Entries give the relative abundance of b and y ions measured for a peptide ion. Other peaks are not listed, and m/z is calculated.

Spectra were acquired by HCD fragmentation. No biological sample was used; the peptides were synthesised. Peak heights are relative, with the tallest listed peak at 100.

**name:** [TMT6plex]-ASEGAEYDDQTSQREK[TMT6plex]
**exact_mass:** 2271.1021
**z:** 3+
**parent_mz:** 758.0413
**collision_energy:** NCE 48
# ProductMz	Relative intensity (%)	label
301.2073	100	b1
376.2757	87	y1
388.2393	60	b2
438.7587	8	y5 2+
489.2825	52	y6 2+
505.3183	62	y2
517.2819	64	b3
553.3118	42	y7 2+
574.3034	100	b4
610.8253	21	y8 2+
645.3405	85	b5
661.4194	4	y3
749.8704	4	y10 2+
774.3831	98	b6
876.5101	6	y5
937.4465	7	b7
977.5577	4	y6
1052.4734	19	b8
1105.6163	12	y7
1167.5004	17	b9
1220.6432	9	y8

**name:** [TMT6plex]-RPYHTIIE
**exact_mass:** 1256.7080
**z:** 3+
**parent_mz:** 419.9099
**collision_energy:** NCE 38
# ProductMz	Relative intensity (%)	label
148.0604	47	y1
261.1445	20	y2
323.6974	6	b3 2+
386.2713	6	b1
392.2268	100	b4 2+
442.7506	86	b5 2+
499.2927	22	b6 2+
646.3874	8	b3
783.4464	4	b4
884.4940	6	b5

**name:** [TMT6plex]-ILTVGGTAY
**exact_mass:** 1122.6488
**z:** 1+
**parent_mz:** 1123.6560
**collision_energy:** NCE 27
# ProductMz	Relative intensity (%)	label
343.2543	31	b1
456.3383	47	b2
468.2089	2	y5
557.3860	74	b3
567.2773	3	y6
656.4544	100	b4
668.3250	4	y7
713.4759	47	b5
770.4974	36	b6
781.4091	11	y8
871.5450	78	b7
942.5822	88	b8

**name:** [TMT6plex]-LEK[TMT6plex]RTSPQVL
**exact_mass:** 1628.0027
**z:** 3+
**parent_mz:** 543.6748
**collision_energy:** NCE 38
# ProductMz	Relative intensity (%)	label
132.1019	41	y1
231.1703	35	y2
343.2543	12	b1
415.2810	12	b3 2+
456.2816	18	y4
472.2969	24	b2
493.3316	12	b4 2+
579.3638	94	y8 2+
587.3714	12	b6 2+
635.8978	18	b7 2+
643.8851	12	y9 2+
699.9271	100	b8 2+
749.4613	12	b9 2+

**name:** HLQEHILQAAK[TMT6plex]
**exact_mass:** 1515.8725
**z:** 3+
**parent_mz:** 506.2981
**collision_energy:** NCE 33
# ProductMz	Relative intensity (%)	label
224.1601	4	y2 2+
251.1503	20	b2
323.1588	97	b5 2+
376.2757	94	y1
379.2088	4	b3
379.7008	65	b6 2+
436.2429	27	b7 2+
447.3128	68	y2
500.2722	45	b8 2+
505.3214	6	y7 2+
508.2514	27	b4
518.3500	100	y3
535.7907	7	b9 2+
633.8720	5	y9 2+
645.3104	84	b5
646.4086	54	y4
690.4141	11	y10 2+
758.3944	15	b6
759.4926	37	y5
871.4785	9	b7

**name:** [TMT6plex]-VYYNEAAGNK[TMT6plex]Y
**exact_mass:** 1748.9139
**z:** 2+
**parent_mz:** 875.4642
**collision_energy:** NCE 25
# ProductMz	Relative intensity (%)	label
329.2386	100	b1
492.3019	60	b2
655.3653	20	b3
710.4034	40	y4
769.4082	20	b4
781.4406	40	y5
784.9273	60	b10 2+
852.4777	40	y6
898.4508	40	b5
969.4879	20	b6
1040.5250	20	b7
1095.5632	20	y8
1421.6898	20	y10